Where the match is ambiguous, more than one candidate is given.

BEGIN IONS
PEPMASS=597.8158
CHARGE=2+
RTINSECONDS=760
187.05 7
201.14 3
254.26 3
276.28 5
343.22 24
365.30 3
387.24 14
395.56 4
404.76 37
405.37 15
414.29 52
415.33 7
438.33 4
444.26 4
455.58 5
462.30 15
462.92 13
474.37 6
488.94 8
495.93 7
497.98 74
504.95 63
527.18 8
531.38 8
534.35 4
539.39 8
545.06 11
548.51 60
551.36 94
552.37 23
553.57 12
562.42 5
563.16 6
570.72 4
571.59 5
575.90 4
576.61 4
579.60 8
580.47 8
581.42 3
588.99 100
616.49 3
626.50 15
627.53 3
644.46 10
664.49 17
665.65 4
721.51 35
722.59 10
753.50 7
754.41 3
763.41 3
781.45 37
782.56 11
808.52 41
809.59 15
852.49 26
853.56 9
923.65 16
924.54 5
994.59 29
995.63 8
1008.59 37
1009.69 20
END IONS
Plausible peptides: {"VTADSGIHARPA": "99%"}
Mods: none; Precursor error: +1.5 ppm; Bonds covered: 10 of 11; Protein match: Phosphocarrier protein HPr (ptsH, P08877); Protein's organism: Bacillus subtilis
Explained peaks: 187.05 is y_2; 343.22 is y_3; 414.29 is y_4; 551.36 is y_5; 664.49 is y_6; 721.51 is y_7; 808.52 is y_8; 404.76 is y_8^2; 923.65 is y_9; 462.30 is y_9^2; 994.59 is y_10; 497.98 is y_10^2; 548.51 is y_11^2; 201.14 is b_2; 387.24 is b_4; 474.37 is b_5; 531.38 is b_6; 644.46 is b_7; 781.45 is b_8; 852.49 is b_9; 1008.59 is b_10; 504.95 is b_10^2; 534.35 is y_5-NH3; 488.94 is y_10-H2O^2; 539.39 is y_11-H2O^2; 254.26 is b_3-H2O; 763.41 is b_8-H2O; 616.49 is a_7; 753.50 is a_8; 588.99 is p-H2O^2; 415.33 is y_4 M+1; 552.37 is y_5 M+1; 665.65 is y_6 M+1; 722.59 is y_7 M+1; 782.56 is b_8 M+1; 809.59 is y_8 M+1; 853.56 is b_9 M+1; 924.54 is y_9 M+1; 995.63 is y_10 M+1; 1009.69 is b_10 M+1

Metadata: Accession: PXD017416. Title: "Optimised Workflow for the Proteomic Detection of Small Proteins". organism=Bacillus subtilis subsp. subtilis str. 168. The sample: strain: 168 trp+; material: cells (intracellular proteins); extract: Lys-C digest; method: LTQ Orbitrap Elite, CID. Fragmentation: CID. Fragment m/z values are accurate only to about 0.5.